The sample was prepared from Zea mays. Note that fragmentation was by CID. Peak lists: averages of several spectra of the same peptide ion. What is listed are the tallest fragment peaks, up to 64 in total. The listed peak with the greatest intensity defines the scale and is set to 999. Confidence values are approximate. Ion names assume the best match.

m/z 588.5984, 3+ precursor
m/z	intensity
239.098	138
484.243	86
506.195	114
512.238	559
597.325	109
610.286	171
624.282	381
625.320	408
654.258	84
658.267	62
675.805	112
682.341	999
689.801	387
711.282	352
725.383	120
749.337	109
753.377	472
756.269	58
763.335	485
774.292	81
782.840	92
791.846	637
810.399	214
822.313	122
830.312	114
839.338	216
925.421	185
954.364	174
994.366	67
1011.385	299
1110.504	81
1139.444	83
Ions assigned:
mz,ion
239.098,y2
654.258,y5
711.282,y6
839.338,y7
954.364,y8
1011.385,y9
506.195,y9^2+
1139.444,y11
512.238,b4
625.320,b5
682.341,b6
753.377,b7
810.399,b8
925.421,b9
1110.504,b11
624.282,b12^2+
689.801,b13^2+
763.335,b14^2+
791.846,b15^2+
822.313,y7-17
994.366,y9-17
782.840,b15-18^2+
484.243,a4
597.325,a5
725.383,a7
Suggested sequence: RPEEIGAGDQGHMFGY (near certain, 99%)
Order not fixed by the main ion series: R1-E4